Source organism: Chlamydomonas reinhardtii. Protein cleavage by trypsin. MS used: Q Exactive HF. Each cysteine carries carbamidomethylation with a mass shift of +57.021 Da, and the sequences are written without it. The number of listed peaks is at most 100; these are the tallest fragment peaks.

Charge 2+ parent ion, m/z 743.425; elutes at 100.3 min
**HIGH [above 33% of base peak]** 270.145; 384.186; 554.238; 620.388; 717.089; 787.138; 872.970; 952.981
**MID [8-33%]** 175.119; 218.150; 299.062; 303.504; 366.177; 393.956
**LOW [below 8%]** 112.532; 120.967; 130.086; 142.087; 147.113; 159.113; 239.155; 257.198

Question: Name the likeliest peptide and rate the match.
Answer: (fo)-LQNLLQQGVFVAK
Assignment confidence: 0.85

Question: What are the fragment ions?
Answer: y1-NH3 (130.086), b1 (142.087), y1 (147.113), y2 (218.150), b2 (270.145), b3-H2O (366.177), b3 (384.186)